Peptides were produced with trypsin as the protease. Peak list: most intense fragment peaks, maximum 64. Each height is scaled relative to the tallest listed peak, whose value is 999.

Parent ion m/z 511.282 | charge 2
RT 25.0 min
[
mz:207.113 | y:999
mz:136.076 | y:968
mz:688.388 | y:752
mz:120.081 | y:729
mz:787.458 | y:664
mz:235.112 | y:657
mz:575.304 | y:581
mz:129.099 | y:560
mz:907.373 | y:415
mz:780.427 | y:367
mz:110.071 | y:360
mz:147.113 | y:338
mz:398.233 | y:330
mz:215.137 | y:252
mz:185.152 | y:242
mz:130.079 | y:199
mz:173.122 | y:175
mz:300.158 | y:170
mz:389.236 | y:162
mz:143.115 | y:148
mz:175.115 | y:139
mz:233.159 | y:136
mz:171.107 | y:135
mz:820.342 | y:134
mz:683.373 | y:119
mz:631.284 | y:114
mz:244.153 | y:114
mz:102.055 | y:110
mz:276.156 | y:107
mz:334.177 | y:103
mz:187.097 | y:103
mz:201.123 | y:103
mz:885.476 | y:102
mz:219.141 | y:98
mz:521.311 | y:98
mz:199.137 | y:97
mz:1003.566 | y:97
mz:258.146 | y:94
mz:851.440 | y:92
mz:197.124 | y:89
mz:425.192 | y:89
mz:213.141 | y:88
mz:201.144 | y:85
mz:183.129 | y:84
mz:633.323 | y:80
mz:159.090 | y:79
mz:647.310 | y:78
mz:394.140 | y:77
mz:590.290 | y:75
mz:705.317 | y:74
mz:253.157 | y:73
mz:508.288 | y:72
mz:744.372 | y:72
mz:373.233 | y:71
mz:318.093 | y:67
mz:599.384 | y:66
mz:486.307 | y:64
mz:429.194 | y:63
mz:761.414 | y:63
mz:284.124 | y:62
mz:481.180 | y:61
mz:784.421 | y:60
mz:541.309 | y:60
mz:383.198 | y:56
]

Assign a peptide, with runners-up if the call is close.
AYVIGELEK
Chance of being right: 99%

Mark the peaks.
ion	m/z
y1	147.11
y2	276.16
y3	389.24
y5	575.30
y6	688.39
y7	787.46
b3	334.18
b6	633.32
y2-H2O	258.15
a2	207.11
int. IGE	300.16
imm E	102.06
imm Y	136.08

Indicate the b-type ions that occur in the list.
b3 and b6.